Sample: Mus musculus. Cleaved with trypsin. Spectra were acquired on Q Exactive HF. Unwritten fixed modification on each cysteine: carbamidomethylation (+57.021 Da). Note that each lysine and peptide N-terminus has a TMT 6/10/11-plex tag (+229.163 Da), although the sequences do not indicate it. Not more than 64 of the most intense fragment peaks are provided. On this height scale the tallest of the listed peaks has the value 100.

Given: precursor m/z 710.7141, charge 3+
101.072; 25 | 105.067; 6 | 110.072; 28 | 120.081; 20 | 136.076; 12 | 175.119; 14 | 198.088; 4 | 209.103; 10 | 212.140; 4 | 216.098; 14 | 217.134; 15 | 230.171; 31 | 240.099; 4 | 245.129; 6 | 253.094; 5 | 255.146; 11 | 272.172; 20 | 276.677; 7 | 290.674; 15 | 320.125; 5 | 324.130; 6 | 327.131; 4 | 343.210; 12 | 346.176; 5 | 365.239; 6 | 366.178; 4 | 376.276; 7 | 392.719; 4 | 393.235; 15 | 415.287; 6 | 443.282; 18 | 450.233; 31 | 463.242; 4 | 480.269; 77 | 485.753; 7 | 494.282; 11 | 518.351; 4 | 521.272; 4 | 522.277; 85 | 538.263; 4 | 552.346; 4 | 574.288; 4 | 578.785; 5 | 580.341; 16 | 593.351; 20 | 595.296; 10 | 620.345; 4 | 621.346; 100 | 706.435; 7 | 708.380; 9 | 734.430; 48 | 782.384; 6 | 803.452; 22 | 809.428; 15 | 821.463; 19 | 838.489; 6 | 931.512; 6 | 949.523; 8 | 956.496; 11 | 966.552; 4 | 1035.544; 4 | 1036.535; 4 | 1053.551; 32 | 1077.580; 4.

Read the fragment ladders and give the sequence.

The precursor, m/z 710.7141 with charge state 3+, has neutral mass 2129.120 Da.

Stepping through the y ions from the C-terminus, beginning from water plus a proton (19.018):
y1 175.119: +156.101 = R
y2 272.172: +97.053 = P
y3 343.210: +71.038 = A
y4 480.269: +137.059 = H
y5 595.296: +115.027 = D
y6 708.380: +113.084 = L/I
y7 809.428: +101.048 = T
y8 956.496: +147.068 = F
y9 1053.551: +97.055 = P
Between the last y ion and the whole peptide (MH+): 1076.58 = an unassigned stretch

b series, reading in from the N-terminus, initial value a proton (1.007):
b1 393.235: +392.228 = Y with the terminal +229.16
b2 522.277: +129.042 = E
b3 621.346: +99.069 = V
b4 734.430: +113.084 = L/I
b5 821.463: +87.033 = S
b6 949.523: +128.060 = Q
b7 1077.580: +128.057 = Q

The matching peptide is YEVLSQQPFTLDHAPR; 2129.111 Da is its calculated mass. The steps do not tell L from I, so the letters chosen there are not shown by the ladders.

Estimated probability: 99%
Explained peaks:
m/z 621.35: b(3)
m/z 522.28: b(2)
m/z 480.27: y(4)
m/z 734.43: b(4)
m/z 1053.55: y(9)
m/z 230.17: cleaved tag
m/z 110.07: imm(H)
m/z 101.07: imm(Q)
m/z 803.45: b(5)-H2O
m/z 120.08: imm(F)
m/z 272.17: y(2)
m/z 593.35: a(3)
m/z 821.46: b(5)
m/z 393.24: b(1)
m/z 217.13: int PF-CO
m/z 809.43: y(7)
m/z 216.10: int SQ
m/z 175.12: y(1)
m/z 136.08: imm(Y)
m/z 343.21: y(3)
m/z 255.15: y(2)-NH3
m/z 494.28: a(2)
m/z 956.50: y(8)
m/z 595.30: y(5)
m/z 209.10: int HA
m/z 708.38: y(6)
m/z 949.52: b(6)
m/z 706.44: a(4)
m/z 245.13: int PF
m/z 365.24: a(1)
m/z 931.51: b(6)-H2O
m/z 324.13: int DHA
m/z 253.09: int DH
m/z 346.18: y(6)-NH3^2
m/z 1077.58: b(7)
m/z 574.29: int PFTLD
m/z 463.24: y(4)-NH3
m/z 198.09: int SQ-H2O
m/z 366.18: int LDH
m/z 1035.54: y(9)-H2O